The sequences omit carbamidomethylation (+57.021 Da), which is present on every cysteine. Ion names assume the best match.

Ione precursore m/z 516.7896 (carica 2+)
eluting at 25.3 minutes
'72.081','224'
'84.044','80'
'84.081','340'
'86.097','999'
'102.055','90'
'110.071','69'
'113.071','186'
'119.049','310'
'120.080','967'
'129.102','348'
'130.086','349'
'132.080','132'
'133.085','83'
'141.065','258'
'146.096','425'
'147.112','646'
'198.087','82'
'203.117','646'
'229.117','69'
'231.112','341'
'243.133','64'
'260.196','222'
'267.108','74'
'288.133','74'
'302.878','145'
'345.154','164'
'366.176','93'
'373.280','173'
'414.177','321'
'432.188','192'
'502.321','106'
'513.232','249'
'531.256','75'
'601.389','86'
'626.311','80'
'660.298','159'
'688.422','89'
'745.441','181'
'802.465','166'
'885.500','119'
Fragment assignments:
Imm-V	72.081
Imm-E-H2O	84.044
Imm-K-NH3	84.081
Imm-L/I	86.097
Imm-E	102.055
Imm-F	120.080
y1-H2O+	129.102
y1-NH3+	130.086
a1+	146.096
y1+	147.112
a2+	203.117
int(VE)	229.117
b2+	231.112
int(EL)	243.133
y2+	260.196
b3+	288.133
b4+	345.154
y3+	373.280
b5-H2O+	414.177
b5+	432.188
y4+	502.321
b6+	531.256
y5+	601.389
b7+	660.298
y6+	688.422
y7+	745.441
y8+	802.465
Best match: [+26.0157]-FGGGSVELLK
Match probability: 80%
Also possible: none close
Precursor neutral mass: 1031.565 Da

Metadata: In terms of species, the sample is from Mus musculus. Conditions of this sample: genotype: wild type; treatment: IgG control pull-down. Digestion protease: trypsin. Instrument: Q Exactive (fragmentation by HCD).